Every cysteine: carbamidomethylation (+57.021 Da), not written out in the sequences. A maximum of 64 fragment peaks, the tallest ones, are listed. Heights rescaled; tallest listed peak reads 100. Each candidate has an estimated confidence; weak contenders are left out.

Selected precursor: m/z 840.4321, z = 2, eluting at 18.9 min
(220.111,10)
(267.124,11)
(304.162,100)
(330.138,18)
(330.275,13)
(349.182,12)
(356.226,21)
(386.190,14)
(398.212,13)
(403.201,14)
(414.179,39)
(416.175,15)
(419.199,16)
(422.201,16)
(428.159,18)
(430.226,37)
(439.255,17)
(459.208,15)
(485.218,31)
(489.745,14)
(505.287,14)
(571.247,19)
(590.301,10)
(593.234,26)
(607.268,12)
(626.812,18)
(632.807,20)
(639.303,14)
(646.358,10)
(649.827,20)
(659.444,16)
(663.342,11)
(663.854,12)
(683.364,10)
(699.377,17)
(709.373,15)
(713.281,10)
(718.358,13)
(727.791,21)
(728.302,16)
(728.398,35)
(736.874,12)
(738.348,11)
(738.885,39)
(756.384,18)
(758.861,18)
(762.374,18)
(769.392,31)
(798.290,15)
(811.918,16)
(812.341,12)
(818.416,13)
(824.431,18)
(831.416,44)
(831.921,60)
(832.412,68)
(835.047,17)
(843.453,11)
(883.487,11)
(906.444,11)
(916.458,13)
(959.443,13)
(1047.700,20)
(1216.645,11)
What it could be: {"FGGQGITIHPRPDER": "60%", "another sequence or form": "40%"}
Neutral mass: 1678.850 Da
Identified fragments:
304.162: y2
769.392: y6
831.416: precursor-18^2+
831.921: precursor-17^2+
906.444: y7
1216.645: y10-17

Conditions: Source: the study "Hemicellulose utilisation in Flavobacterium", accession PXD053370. The analysed material came from Flavobacterium sp. F52. Recorded for this sample: strain: DSM2064 (UW101); material: whole cells; medium: minimal A medium with glucose. Proteins were cut into peptides with trypsin. Acquired on Orbitrap Fusion.